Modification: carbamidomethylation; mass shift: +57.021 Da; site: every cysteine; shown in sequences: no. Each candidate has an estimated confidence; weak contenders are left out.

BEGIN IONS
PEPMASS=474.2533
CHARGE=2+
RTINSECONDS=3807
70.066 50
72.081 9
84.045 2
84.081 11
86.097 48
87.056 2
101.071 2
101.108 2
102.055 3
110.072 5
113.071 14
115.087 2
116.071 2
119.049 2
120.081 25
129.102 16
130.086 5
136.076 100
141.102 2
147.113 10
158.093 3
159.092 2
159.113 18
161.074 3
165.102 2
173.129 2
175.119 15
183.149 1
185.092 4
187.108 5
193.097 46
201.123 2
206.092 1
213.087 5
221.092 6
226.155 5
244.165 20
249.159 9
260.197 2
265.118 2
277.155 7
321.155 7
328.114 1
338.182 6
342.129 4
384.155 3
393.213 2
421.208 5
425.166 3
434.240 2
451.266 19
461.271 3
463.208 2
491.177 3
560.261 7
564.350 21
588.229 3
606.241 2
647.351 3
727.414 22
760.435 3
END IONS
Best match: GYYLIYR, fairly confident
Mods: none | Chemical formula: C47H66N10O11 | Monoisotopic mass: 946.4913 Da | Mass error: +0.8 ppm | Bonds covered: 5 of 6 | Residues the ladder does not order: G1-Y2
Marked peaks: Imm-L/I 86.097 | Imm-Y 136.076 | y1-NH3 158.093 | y1 175.119 | a2 193.097 | b2 221.092 | int. YL-CO 249.159 | int. YL 277.155 | y2-NH3 321.155 | y2 338.182 | b3 384.155 | y3-NH3 434.240 | y3 451.266 | y4 564.350 | y5 727.414

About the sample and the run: Digestion enzyme: trypsin. The measurements were made on Q Exactive.